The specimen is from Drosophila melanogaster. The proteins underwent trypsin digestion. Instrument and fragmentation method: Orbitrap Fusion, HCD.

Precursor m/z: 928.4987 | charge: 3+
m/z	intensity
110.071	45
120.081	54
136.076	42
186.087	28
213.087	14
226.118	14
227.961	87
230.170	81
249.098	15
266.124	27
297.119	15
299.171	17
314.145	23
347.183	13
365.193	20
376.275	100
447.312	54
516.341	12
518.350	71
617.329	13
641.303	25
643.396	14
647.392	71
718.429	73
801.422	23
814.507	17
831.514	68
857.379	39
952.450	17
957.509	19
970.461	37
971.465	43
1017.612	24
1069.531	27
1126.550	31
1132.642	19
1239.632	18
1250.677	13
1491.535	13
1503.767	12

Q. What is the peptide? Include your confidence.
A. HQVFESELVGIQGQVDSVLAEAAK[+229.1629]
Confidence: firm

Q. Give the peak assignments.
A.
110.07: immonium H
120.08: immonium F
186.09: internal QG
230.17: intact tag
249.10: b2-NH3
266.12: b2
299.17: internal GIQ
314.15: internal QGQ
347.18: b3-H2O
365.19: b3
376.28: y1
447.31: y2
518.35: y3
641.30: b5
647.39: y4
718.43: y5
831.51: y6
857.38: b7
952.45: b8-H2O
970.46: b8
971.47: b8 M+1
1017.61: y8
1069.53: b9
1126.55: b10
1132.64: y9
1239.63: b11
1250.68: y22-H2O^2

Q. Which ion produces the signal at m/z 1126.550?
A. Ion b10 is the peak at m/z 1126.550: the first 10 residues (HQVFESELVG), charge 1+.

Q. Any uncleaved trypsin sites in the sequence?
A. No site was missed.